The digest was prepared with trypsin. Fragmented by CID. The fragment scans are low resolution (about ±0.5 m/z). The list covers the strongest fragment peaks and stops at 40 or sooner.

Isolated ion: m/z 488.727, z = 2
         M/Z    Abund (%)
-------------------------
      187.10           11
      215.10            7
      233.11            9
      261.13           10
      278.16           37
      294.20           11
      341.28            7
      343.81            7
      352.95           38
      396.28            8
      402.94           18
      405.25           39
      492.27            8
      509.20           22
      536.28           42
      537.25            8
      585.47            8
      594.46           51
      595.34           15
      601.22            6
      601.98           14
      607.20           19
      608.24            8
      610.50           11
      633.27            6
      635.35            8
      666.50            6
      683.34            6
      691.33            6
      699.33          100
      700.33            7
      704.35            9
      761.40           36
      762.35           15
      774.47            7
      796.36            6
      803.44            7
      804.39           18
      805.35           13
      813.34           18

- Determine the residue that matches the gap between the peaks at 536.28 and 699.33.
  Observed 163.05, residue mass 163.06, matched to tyrosine (Y).

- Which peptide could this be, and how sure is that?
  YNYIEM(ox)K
ID confidence: 0.99
Runners-up: none

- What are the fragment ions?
  y5 = 699.33, y4 = 536.28, b2 = 278.16, y6 = 813.34, y2 = 294.20, b2-17 = 261.13, y5-18^2 = 341.28, y5+i = 700.33, b5 = 683.34, y6-17 = 796.36

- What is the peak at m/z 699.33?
  For m/z 699.33, the assignment is y5: the last 5 residues (YIEMK), charge 1+.

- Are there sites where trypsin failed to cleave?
  Zero.

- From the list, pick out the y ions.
  y2, y4, y5 and y6.